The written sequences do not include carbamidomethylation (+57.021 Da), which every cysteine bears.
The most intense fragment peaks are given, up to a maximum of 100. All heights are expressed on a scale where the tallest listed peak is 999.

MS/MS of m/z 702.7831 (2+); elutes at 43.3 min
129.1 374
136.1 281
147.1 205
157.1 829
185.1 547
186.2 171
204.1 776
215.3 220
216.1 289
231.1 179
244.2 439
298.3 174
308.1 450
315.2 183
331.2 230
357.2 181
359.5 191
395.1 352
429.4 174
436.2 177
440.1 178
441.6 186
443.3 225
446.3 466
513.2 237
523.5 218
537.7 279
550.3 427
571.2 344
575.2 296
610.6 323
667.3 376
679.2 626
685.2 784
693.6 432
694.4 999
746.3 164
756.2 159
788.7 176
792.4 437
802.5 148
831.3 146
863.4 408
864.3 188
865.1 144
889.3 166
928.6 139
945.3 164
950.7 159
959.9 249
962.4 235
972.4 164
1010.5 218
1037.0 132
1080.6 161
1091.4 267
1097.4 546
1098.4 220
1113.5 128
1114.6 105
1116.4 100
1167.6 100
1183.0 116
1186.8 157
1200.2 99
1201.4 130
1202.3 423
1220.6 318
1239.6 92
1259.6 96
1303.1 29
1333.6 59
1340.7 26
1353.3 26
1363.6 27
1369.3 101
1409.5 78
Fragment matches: 147.1 [y1 +K], 436.2 [y3 +CE], 550.3 [y4 +N], 679.2 [y5 +E], 792.4 [y6 +L], 863.4 [y7 +A], 1010.5 [y8 +F], 1097.4 [y9 +S], 308.1 [b2 +CM[Oxidation]], 395.1 [b3 +S], 129.1 [y1-H2O], 693.6 [prec-H2O++], 864.3 [y7 13C], 1098.4 [y9 13C]
Top hit: CM[Oxidation]SFALENCEK
Match confidence: 99%
Chemical formula: C56H89N15O21S3 | Monoisotopic mass: 1403.5520 Da | Precursor error: -0.2 ppm | Matched intensity: 26% | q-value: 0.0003 | Residues whose order the peaks leave open: C1-M2, C9-E10

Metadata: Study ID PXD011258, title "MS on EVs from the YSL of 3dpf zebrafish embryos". Taxonomy: Danio rerio. Experimental condition: material: extracellular vesicles. The protease here was trypsin. Spectra were acquired by HCD fragmentation; the instrument was LTQ Orbitrap. Expect fragment mass errors of up to 0.5 m/z.